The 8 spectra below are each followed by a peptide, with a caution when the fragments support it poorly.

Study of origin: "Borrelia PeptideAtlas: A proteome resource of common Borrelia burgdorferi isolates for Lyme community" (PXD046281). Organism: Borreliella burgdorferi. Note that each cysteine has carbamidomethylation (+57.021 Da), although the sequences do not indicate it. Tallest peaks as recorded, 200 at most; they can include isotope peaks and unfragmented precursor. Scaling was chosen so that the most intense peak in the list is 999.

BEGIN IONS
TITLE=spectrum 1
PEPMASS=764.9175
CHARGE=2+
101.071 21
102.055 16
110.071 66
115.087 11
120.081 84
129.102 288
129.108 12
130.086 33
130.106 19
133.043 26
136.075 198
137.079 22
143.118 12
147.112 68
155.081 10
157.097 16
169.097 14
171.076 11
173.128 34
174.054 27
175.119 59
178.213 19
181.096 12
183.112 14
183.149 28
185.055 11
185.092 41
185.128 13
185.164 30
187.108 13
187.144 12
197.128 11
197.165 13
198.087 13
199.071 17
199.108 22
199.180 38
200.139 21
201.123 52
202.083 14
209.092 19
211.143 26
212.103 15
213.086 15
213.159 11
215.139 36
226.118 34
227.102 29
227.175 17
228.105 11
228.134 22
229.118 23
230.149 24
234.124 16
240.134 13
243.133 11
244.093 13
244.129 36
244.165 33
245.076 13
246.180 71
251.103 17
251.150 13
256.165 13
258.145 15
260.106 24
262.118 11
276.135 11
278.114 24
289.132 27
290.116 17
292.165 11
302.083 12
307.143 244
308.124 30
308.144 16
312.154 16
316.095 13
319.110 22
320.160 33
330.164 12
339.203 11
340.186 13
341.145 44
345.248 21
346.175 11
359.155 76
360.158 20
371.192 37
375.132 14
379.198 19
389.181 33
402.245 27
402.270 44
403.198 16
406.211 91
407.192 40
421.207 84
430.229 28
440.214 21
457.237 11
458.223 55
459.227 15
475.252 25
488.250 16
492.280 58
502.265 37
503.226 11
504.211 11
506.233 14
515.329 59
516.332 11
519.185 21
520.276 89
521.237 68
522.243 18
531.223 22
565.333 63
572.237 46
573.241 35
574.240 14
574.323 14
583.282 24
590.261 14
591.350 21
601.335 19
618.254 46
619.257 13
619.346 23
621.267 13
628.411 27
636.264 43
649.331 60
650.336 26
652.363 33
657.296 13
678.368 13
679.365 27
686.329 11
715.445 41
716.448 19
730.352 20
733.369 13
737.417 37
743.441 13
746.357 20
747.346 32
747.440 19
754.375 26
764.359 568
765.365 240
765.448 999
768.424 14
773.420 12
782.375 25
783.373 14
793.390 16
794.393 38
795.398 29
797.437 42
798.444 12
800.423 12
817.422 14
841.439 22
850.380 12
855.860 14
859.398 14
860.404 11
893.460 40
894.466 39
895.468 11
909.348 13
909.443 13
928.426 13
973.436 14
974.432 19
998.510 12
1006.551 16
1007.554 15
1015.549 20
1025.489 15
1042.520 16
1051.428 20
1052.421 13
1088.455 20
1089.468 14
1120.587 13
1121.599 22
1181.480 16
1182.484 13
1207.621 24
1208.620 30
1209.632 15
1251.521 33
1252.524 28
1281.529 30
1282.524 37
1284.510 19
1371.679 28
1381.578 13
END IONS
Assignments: none
Leading candidate: no reliable match
Neutral mass: 1527.820 Da

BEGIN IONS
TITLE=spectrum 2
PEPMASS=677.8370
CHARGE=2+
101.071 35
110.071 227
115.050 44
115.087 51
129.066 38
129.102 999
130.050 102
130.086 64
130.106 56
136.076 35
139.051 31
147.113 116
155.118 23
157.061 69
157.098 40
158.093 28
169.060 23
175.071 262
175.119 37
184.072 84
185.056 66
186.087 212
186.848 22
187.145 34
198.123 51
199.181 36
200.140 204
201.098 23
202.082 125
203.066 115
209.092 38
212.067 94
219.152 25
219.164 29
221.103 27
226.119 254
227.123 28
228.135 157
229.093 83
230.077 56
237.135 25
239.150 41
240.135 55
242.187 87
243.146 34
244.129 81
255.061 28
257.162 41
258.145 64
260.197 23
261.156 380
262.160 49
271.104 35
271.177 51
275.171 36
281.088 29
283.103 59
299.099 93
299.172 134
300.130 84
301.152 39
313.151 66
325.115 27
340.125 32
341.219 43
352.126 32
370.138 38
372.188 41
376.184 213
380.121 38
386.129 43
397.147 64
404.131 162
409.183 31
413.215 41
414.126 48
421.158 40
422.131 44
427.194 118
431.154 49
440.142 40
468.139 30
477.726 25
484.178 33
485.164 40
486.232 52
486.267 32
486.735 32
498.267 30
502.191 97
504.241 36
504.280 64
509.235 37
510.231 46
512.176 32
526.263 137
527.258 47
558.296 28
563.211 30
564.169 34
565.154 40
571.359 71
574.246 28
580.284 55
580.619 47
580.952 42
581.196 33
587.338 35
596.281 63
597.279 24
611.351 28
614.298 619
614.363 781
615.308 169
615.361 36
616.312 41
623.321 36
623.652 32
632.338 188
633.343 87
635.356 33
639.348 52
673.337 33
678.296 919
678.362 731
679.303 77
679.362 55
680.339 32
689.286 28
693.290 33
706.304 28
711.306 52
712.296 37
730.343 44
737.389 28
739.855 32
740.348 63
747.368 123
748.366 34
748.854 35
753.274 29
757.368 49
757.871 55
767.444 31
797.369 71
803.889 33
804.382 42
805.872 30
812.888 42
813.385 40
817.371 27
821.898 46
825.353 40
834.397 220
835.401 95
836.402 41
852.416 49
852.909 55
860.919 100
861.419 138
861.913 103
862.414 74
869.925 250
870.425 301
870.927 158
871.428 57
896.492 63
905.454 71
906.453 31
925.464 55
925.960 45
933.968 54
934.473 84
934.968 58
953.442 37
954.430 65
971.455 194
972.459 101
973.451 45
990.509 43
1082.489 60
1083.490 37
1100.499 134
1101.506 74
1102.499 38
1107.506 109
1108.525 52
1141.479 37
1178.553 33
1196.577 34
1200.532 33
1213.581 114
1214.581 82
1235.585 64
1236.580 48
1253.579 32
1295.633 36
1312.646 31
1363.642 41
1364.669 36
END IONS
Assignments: 129.102 [y1-H2O], 261.156 [y2], 110.071 [imm H], 834.397 [y7], 376.184 [y3], 971.455 [y8], 632.338 [y5], 1100.499 [y9], 747.368 [y6], 147.113 [y1], 1213.581 [y10], 972.459 [y8 M+1], 835.401 [y7 M+1], 633.343 [y5 M+1], 1214.581 [y10 M+1], 244.129 [y2-NH3], 1101.506 [y9 M+1], 954.430 [y8-NH3], 130.086 [y1-NH3], 504.280 [y4], 1082.489 [y9-H2O], 130.106 [y1-H2O M+1], 486.232 [y8^2], 262.160 [y2 M+1], 973.451 [y8 M+2], 730.343 [y6-NH3], 372.188 [DQK internal], 836.402 [y7 M+2], 1102.499 [y9 M+2], 953.442 [y8-H2O], 1083.490 [y9-H2O M+1], 101.071 [imm Q], 243.146 [y2-H2O], 748.366 [y6 M+1], 486.735 [y8^2 M+1], 486.267 [y4-H2O], 340.125 [HSD internal], 817.371 [y7-NH3]
Leading candidate: (ac)-VLEHSDQKDNK
Match probability: 99%
Elemental formula: C56H91N17O22
Bond coverage: 10 of 10
Neutral mass: 1353.659 Da

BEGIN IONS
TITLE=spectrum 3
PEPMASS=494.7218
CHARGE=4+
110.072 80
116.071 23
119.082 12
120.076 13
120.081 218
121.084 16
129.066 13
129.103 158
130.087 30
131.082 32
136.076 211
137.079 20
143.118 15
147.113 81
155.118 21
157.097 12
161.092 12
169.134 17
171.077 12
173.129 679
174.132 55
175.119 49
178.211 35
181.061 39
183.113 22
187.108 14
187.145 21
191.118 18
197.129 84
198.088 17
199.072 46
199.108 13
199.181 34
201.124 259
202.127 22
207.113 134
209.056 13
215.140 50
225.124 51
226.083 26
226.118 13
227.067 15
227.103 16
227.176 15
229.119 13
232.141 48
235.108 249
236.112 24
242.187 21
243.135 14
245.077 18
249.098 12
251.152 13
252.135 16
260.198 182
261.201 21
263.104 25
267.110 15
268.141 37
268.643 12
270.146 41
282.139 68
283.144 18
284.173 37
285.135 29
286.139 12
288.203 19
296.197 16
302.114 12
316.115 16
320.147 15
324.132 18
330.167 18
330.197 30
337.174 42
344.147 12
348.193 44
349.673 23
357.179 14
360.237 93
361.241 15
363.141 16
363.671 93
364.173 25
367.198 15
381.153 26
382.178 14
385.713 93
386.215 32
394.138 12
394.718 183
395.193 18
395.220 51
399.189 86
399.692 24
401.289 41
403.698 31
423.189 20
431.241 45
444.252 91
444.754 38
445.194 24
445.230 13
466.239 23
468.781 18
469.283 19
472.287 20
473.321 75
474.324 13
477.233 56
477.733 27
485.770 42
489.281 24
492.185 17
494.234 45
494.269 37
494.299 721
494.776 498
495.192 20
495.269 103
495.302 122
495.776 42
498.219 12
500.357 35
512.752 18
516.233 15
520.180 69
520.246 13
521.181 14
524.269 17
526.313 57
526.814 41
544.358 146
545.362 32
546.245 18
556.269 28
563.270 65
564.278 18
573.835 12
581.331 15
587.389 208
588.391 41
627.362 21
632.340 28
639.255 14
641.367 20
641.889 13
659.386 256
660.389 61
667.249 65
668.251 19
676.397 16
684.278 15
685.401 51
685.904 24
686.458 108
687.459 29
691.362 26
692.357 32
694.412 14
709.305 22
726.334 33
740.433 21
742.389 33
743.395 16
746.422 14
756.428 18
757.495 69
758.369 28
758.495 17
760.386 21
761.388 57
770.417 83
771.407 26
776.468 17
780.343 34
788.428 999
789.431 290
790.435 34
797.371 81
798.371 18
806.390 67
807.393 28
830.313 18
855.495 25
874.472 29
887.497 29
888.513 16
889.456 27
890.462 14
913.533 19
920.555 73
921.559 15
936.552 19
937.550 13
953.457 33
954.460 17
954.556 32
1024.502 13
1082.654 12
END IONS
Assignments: 788.428 [y7], 789.431 [y7 M+1], 659.386 [y6], 120.081 [imm F], 394.718 [y7^2], 544.358 [y5], 385.713 [y7-H2O^2], 360.237 [y3], 444.252 [y8^2], 770.417 [y7-H2O], 473.321 [y4], 660.389 [y6 M+1], 395.220 [y7^2 M+1], 175.119 [y1], 232.141 [y2], 485.770 [y9-H3PO4^2], 444.754 [y8^2 M+1], 790.435 [y7 M+2], 386.215 [y7-H2O^2 M+1], 545.362 [y5 M+1], 330.197 [y6^2], 887.497 [y8], 771.407 [y7-NH3], 116.071 [a1], 316.115 [EDA internal], 121.084 [imm F M+1], 888.513 [y8 M+1], 361.241 [y3 M+1], 474.324 [y4 M+1], 344.147 [VED internal]
Leading candidate: (ac)-TEFMEIN(deam)T(ph)VEDAIKGR
Match probability: 85%
Alternatives: (ac)-T(ph)EFMEIN(deam)TVEDAIKGR 10%
Too few site-determining ions to place the modification firmly.
Elemental formula: C81H131N20O33PS
Bond coverage: 8 of 15
Neutral mass: 1974.858 Da

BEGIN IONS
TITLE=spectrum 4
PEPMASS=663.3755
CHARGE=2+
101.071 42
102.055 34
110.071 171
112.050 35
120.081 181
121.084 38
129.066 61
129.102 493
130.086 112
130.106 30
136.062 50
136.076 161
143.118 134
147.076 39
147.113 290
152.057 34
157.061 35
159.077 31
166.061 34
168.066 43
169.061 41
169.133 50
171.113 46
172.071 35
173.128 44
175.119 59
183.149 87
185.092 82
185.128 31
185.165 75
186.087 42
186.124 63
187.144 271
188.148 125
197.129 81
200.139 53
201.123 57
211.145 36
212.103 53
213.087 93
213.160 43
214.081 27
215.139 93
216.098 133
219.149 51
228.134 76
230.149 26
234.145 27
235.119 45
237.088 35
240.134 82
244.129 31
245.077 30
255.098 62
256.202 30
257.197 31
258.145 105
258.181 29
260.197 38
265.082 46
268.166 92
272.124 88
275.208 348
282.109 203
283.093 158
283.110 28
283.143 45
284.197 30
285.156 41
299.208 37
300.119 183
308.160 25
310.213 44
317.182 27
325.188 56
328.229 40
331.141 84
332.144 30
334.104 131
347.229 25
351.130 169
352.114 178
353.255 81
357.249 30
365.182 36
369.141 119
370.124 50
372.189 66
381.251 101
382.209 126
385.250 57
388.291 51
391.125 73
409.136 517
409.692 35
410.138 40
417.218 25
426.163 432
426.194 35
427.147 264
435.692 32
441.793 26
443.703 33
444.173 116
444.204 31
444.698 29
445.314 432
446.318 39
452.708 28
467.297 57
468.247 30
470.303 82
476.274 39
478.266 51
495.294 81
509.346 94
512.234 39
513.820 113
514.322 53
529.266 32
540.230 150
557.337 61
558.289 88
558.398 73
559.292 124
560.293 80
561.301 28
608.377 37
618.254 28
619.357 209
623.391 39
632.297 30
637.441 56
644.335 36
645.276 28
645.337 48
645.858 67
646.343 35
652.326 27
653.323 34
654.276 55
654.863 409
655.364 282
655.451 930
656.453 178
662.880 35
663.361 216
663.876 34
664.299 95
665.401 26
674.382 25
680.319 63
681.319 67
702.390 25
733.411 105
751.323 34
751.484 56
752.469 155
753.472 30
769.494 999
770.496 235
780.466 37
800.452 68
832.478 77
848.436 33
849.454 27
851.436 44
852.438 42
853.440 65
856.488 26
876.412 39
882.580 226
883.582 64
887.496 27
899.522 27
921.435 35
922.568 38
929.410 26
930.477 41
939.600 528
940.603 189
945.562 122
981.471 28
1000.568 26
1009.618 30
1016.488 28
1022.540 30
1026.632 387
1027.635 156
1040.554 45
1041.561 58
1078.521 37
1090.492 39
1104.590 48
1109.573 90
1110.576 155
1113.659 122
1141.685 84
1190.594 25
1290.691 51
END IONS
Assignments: none
Leading candidate: no reliable match
Neutral mass: 1324.736 Da

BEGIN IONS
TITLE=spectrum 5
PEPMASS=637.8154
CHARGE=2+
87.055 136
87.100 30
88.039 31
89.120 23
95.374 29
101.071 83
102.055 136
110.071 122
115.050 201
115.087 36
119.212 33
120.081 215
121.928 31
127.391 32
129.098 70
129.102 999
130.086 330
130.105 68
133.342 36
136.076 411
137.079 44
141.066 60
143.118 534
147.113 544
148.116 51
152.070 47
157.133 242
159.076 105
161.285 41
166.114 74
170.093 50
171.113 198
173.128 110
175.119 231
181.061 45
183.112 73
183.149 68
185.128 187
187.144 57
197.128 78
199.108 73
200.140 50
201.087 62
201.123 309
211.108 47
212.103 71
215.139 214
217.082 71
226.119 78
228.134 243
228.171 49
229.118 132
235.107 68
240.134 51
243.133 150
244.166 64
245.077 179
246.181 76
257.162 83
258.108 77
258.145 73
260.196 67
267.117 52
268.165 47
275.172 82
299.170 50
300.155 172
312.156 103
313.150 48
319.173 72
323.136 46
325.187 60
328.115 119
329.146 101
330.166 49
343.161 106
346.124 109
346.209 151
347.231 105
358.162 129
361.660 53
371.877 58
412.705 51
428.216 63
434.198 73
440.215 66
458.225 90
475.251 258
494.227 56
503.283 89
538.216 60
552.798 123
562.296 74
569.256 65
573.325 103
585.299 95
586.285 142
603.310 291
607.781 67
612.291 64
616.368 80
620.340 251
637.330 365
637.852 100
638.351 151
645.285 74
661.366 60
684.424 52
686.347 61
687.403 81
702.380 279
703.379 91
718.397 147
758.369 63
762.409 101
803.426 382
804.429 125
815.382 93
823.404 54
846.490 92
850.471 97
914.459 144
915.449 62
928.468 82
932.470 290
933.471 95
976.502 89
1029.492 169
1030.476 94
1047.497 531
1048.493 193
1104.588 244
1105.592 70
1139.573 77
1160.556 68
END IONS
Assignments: 129.102 [y1-H2O], 147.113 [y1], 1047.497 [y9], 803.426 [y7], 130.086 [y1-NH3], 603.310 [y5], 932.470 [y8], 702.380 [y6], 475.251 [y4], 1048.493 [y9 M+1], 1029.492 [y9-H2O], 346.209 [y3], 914.459 [y8-H2O], 586.285 [y5-NH3], 102.055 [imm E], 358.162 [LDE internal], 804.429 [y7 M+1], 328.115 [DET-H2O internal], 346.124 [DET internal], 312.156 [ETV-H2O internal], 329.146 [QEA internal], 585.299 [y5-H2O], 933.471 [y8 M+1], 1030.476 [y9-NH3], 703.379 [y6 M+1], 458.225 [y4-NH3], 101.071 [imm Q], 257.162 [y2-H2O], 275.172 [y2], 258.145 [y2-NH3], 130.105 [y1-H2O M+1], 428.216 [VQEA internal], 915.449 [y8-NH3], 148.116 [y1 M+1], 330.166 [ETV internal], 88.039 [imm D]
Leading candidate: (ac)-ALDETVQEAQK selected as M+1
Match probability: 99%
Elemental formula: C53H88N14O22
Bond coverage: 9 of 10
Neutral mass: 1273.616 Da (M+1 peak)

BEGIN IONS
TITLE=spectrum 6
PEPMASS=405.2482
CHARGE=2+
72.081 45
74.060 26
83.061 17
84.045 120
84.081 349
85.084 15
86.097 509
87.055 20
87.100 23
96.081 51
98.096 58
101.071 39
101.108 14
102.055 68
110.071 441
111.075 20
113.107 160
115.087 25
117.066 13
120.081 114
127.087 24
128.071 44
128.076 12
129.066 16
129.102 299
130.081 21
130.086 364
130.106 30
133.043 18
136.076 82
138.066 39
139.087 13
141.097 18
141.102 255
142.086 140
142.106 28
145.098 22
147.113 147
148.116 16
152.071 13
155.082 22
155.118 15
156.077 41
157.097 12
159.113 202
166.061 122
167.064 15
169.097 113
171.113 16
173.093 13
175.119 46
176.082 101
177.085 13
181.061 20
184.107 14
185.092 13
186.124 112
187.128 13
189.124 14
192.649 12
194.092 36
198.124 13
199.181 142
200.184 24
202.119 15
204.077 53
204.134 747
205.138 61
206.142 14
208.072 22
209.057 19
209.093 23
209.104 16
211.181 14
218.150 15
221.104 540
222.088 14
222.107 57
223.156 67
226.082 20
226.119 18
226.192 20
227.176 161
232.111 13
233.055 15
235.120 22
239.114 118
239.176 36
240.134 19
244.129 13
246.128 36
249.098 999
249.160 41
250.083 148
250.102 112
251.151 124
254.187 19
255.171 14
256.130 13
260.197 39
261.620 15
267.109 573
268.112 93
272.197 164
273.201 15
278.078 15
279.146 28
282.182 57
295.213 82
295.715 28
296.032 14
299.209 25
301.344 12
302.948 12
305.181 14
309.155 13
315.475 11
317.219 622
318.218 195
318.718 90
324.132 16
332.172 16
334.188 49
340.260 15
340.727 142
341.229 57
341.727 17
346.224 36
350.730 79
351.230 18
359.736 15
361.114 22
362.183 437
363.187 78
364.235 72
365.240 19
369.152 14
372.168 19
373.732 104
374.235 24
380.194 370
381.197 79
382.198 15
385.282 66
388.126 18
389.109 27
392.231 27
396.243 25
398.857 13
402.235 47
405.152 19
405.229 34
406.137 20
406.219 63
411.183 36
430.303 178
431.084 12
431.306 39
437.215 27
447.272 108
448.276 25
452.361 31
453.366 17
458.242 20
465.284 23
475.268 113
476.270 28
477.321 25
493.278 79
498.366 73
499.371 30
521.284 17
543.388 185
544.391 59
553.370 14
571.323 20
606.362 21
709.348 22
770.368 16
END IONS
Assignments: 249.098 [b2-H2O], 317.219 [y3], 267.109 [b2], 86.097 [imm L/I], 110.071 [imm H], 362.183 [b3-H2O], 380.194 [b3], 130.086 [y1-NH3], 84.081 [imm K-NH3], 129.102 [y1-H2O], 318.218 [y3 M+1], 543.388 [y5], 430.303 [y4], 272.197 [y5^2], 227.176 [LI internal], 147.113 [y1], 199.181 [LI-CO internal], 239.114 [a2], 475.268 [b4-H2O], 250.102 [b2-H2O M+1], 268.112 [b2 M+1], 381.197 [b3 M+1], 493.278 [b4], 363.187 [b3-H2O M+1], 544.391 [y5 M+1], 431.306 [y4 M+1], 260.197 [y2], 130.106 [y1-H2O M+1], 476.270 [b4-H2O M+1], 299.209 [y3-H2O], 396.243 [precursor-H2O^2], 200.184 [LI-CO internal M+1], 465.284 [a4], 87.100 [imm L/I M+1], 111.075 [imm H M+1], 171.113 [IG internal], 148.116 [y1 M+1], 85.084 [imm K-NH3 M+1], 382.198 [b3 M+2], 101.108 [imm K]
Leading candidate: (ac)-HSLIGLK
Match probability: 99%
Elemental formula: C37H64N10O10
Bond coverage: 5 of 6
Neutral mass: 808.482 Da

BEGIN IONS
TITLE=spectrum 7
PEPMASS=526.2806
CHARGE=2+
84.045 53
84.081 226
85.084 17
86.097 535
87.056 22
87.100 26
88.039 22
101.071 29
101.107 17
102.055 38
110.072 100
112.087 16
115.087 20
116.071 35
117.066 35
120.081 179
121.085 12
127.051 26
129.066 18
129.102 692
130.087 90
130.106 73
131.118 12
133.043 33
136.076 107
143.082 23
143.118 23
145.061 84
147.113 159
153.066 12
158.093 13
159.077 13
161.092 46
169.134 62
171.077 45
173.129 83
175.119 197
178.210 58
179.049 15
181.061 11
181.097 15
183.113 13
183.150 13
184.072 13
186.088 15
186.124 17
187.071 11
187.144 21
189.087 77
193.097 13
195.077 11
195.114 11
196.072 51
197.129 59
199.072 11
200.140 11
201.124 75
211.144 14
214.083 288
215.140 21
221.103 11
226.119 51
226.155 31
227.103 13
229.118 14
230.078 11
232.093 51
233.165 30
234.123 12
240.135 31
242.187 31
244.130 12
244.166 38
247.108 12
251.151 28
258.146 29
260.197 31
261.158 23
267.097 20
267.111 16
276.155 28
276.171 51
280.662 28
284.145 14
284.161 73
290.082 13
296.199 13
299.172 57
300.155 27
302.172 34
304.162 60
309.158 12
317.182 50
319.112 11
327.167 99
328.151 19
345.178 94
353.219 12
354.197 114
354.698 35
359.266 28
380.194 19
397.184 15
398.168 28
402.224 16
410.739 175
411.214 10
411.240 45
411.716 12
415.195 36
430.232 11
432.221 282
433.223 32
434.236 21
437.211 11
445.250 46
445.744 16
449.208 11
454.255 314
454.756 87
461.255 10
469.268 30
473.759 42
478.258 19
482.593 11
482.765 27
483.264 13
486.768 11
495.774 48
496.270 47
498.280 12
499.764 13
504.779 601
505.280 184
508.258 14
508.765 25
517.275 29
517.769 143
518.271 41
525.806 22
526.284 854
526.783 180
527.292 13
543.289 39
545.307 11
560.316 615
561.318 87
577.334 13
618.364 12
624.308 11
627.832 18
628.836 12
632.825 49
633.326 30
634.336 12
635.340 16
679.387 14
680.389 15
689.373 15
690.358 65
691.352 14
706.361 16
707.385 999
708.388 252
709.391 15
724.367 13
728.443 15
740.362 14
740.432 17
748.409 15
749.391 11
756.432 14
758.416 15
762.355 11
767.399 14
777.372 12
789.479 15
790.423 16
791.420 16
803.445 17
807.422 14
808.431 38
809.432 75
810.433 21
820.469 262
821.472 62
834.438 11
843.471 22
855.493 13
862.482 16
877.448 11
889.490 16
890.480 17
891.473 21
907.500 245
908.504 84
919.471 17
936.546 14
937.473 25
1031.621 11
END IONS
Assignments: 707.385 [y5], 560.316 [y4], 86.097 [imm L/I], 454.255 [y7^2], 432.221 [y3], 820.469 [y6], 708.388 [y5 M+1], 907.500 [y7], 84.081 [imm K-NH3], 175.119 [y1], 120.081 [imm F], 410.739 [y6^2], 517.769 [precursor-NH3^2 M+1], 354.197 [y5^2], 561.318 [y4 M+1], 454.756 [y7^2 M+1], 908.504 [y7 M+1], 173.129 [SL-CO internal], 201.124 [SL internal], 690.358 [y5-NH3], 821.472 [y6 M+1], 304.162 [y2], 84.045 [imm E-H2O], 276.171 [FK internal], 445.250 [y7-H2O^2], 411.240 [y6^2 M+1], 518.271 [precursor-NH3^2 M+2], 543.289 [y4-NH3], 102.055 [imm E], 415.195 [y3-NH3], 354.698 [y5^2 M+1], 116.071 [a1], 433.223 [y3 M+1], 233.165 [LF-CO internal], 101.071 [imm Q], 517.275 [precursor-NH3^2], 280.662 [y4^2], 87.100 [imm L/I M+1], 261.158 [LF internal], 891.473 [y7-NH3 M+1], 890.480 [y7-NH3], 803.445 [y6-NH3], 85.084 [imm K-NH3 M+1], 101.107 [imm K], 112.087 [imm R-NH3], 402.224 [y6-NH3^2], 889.490 [y7-H2O], 445.744 [y7-NH3^2], 689.373 [y5-H2O], 709.391 [y5 M+2], 691.352 [y5-NH3 M+1], 183.113 [SL-H2O internal], 158.093 [y1-NH3], 121.085 [imm F M+1]
Leading candidate: (ac)-TSLFKQER selected as M+1
Match probability: 90%
Elemental formula: C46H75N13O15
Bond coverage: 7 of 7
Neutral mass: 1050.547 Da (M+1 peak)

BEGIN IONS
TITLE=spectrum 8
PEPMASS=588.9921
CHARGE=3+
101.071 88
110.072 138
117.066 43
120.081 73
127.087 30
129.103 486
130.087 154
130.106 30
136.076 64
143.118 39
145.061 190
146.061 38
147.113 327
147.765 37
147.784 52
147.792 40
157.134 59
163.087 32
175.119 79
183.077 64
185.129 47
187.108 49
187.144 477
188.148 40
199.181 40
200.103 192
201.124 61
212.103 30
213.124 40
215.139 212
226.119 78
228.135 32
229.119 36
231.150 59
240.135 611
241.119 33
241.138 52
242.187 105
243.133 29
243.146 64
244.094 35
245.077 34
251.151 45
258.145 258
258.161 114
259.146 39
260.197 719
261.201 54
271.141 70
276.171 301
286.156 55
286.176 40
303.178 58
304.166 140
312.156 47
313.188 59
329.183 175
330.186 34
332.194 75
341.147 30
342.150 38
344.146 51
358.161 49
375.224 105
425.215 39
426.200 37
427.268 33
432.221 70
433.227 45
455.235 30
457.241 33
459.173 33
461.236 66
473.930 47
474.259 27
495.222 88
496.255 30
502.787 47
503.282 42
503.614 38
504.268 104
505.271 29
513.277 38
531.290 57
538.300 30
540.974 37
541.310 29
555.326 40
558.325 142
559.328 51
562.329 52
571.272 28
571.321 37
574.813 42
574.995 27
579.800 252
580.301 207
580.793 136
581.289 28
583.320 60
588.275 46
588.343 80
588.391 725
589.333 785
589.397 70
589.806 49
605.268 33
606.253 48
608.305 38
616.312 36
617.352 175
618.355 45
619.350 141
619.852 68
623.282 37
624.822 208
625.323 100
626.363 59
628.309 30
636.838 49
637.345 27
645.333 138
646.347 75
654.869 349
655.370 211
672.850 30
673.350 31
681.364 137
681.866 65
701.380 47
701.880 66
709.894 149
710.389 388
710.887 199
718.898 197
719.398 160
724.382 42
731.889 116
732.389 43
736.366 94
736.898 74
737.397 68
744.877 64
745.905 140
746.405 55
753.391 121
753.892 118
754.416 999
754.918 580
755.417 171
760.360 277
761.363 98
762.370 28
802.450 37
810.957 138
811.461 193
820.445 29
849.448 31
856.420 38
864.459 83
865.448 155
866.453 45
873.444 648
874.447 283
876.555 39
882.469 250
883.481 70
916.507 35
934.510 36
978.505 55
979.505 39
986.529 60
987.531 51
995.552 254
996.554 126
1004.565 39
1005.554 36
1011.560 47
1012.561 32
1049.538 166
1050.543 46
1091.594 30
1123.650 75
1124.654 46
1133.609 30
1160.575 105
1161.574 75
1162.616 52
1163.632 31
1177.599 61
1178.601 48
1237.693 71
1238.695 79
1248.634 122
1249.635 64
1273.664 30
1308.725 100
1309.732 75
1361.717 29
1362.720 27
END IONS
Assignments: 754.416 [y6], 260.197 [y2], 129.103 [y1-H2O], 710.389 [y12-NH3^2], 654.869 [y11^2], 147.113 [y1], 995.552 [y8], 882.469 [y7], 655.370 [y11^2 M+1], 710.887 [y12-NH3^2 M+1], 718.898 [y12^2], 811.461 [y14^2 M+1], 617.352 [y5], 755.417 [y6 M+1], 719.398 [y12^2 M+1], 865.448 [y7-H2O M+1], 130.087 [y1-NH3], 709.894 [y12-H2O^2], 619.350 [y10^2], 745.905 [y13-NH3^2], 110.072 [imm H], 810.957 [y14^2], 996.554 [y8 M+1], 375.224 [y3], 242.187 [y2-H2O], 504.268 [y4], 1308.725 [y11], 495.222 [HLED internal], 101.071 [imm Q], 864.459 [y7-H2O], 1238.695 [y10 M+1], 1309.732 [y11 M+1], 1123.650 [y9], 1237.693 [y10], 271.141 [AQA internal], 883.481 [y7 M+1], 619.852 [y10^2 M+1], 313.188 [LAQ internal], 746.405 [y13-NH3^2 M+1], 261.201 [y2 M+1], 562.329 [y9^2], 358.161 [LED internal], 1124.654 [y9 M+1], 866.453 [y7-H2O M+2], 618.355 [y5 M+1], 503.282 [y13^3], 503.614 [y13^3 M+1], 802.450 [y14-NH3^2], 540.974 [y14^3], 427.268 [ANKI internal], 130.106 [y1-H2O M+1], 541.310 [y14^3 M+1], 505.271 [y4 M+1]
Leading candidate: (ac)-TLAQANKIQHLEDLK selected as M+1
Match probability: 95%
Elemental formula: C77H130N22O25
Bond coverage: 14 of 14
Neutral mass: 1763.954 Da (M+1 peak)